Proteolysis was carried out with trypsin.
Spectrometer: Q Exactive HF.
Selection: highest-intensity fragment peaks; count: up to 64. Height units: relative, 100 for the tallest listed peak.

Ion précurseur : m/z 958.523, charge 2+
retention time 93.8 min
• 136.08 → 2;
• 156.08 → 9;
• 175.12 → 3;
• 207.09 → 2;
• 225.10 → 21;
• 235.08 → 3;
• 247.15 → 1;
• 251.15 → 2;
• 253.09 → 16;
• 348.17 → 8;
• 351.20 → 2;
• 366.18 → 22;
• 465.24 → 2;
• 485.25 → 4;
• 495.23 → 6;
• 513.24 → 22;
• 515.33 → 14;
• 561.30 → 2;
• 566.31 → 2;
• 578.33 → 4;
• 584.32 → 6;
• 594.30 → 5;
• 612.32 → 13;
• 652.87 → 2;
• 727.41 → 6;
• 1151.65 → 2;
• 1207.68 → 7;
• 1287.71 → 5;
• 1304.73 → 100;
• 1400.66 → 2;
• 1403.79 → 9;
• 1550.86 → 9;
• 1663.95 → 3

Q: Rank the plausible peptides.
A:
* N(deam)HLFVPGPVNIPDQVIR [98%]

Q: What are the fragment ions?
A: y1 175.12 | a2 225.10 | b2-H2O 235.08 | int. FV 247.15 | int. HL 251.15 | b2 253.09 | b3-H2O 348.17 | int. VPGP 351.20 | b3 366.18 | int. PGPVN 465.24 | a4 485.25 | b4-H2O 495.23 | b4 513.24 | y4 515.33 | int. PGPVNI 578.33 | a5 584.32 | b5-H2O 594.30 | b5 612.32 | y12++ 652.87 | y6 727.41 | y11 1207.68 | y12-NH3 1287.71 | y12 1304.73 | y13 1403.79 | y14 1550.86 | y15 1663.95

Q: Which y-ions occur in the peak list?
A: y1, y4, y6, y11, y12, y13, y14 and y15.